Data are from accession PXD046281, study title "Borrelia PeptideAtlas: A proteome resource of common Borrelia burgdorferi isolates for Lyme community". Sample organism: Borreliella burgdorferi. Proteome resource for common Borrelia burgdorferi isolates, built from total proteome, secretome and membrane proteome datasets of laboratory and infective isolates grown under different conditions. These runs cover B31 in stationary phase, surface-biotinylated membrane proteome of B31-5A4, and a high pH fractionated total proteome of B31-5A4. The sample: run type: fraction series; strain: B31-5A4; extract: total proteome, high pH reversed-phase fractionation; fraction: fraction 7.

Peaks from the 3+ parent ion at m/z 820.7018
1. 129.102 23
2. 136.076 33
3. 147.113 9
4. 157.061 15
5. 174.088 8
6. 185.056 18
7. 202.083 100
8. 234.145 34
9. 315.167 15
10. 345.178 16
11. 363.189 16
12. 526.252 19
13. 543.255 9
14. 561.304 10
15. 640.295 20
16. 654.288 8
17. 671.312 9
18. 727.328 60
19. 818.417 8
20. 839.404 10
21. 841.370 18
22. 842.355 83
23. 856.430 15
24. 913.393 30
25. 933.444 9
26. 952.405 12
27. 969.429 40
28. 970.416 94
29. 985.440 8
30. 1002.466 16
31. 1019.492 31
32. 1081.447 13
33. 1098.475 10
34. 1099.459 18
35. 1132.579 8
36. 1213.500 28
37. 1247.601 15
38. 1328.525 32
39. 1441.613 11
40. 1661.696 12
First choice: SNLNNQKGYLDNEGAN(deam)SNYESK
How sure: 98%
Modifications: deamidation on N16
Explained intensity: 87%
Explained peaks:
147.113: y1
234.145: y2
363.189: y3
526.252: y4
640.295: y5
727.328: y6
842.355: y7
913.393: y8
970.416: y9
1099.459: y10
1213.500: y11
1328.525: y12
1441.613: y13
1661.696: y15
202.083: b2
315.167: b3
543.255: b5
671.312: b6
856.430: b8
1019.492: b9
1132.579: b10
1247.601: b11
129.102: y1-H2O
345.178: y3-H2O
952.405: y9-H2O
1081.447: y10-H2O
185.056: b2-NH3
654.288: b6-NH3
839.404: b8-NH3
1002.466: b9-NH3
174.088: a2
136.076: Imm-Y